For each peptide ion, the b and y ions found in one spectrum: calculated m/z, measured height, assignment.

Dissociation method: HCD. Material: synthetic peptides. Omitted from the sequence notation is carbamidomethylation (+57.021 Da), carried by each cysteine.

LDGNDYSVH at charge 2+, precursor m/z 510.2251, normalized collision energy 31
156.08,100 = y1 | 229.12,29 = b2 | 255.15,16 = y2 | 286.14,3 = b3 | 342.18,20 = y3
505.24,18 = y4 | 515.21,2 = b5 | 620.27,14 = y5 | 734.31,7 = y6 | 791.33,47 = y7
906.36,44 = y8

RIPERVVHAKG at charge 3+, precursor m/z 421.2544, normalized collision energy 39
204.13,39 = y2 | 270.19,31 = b2 | 326.70,100 = b5^2 | 376.23,24 = b6^2 | 425.77,62 = b7^2
494.30,97 = b8^2 | 496.29,19 = b4 | 529.81,10 = b9^2 | 610.37,8 = y6 | 850.53,18 = b7

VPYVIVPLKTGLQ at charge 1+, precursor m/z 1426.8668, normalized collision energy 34
147.08,4 = y1 | 197.13,14 = b2 | 317.18,1 = y3 | 360.19,100 = b3 | 418.23,4 = y4
459.26,72 = b4 | 546.32,27 = y5 | 572.34,91 = b5 | 659.41,3 = y6 | 671.41,22 = b6
756.46,71 = y7 | 768.47,3 = b7 | 855.53,10 = y8 | 881.55,2 = b8 | 968.61,2 = y9
1009.64,1 = b9 | 1067.68,1 = y10 | 1110.69,4 = b10 | 1167.71,3 = b11 | 1280.80,3 = b12
1327.80,1 = y12

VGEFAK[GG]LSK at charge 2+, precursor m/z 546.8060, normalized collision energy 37
147.11,36 = y1 | 157.10,65 = b2 | 234.14,41 = y2 | 286.14,36 = b3 | 347.23,41 = y3
404.24,8 = y6^2 | 504.25,4 = b5 | 589.37,56 = y4 | 660.40,81 = y5 | 746.38,7 = b6
807.47,83 = y6 | 936.51,31 = y7 | 993.54,100 = y8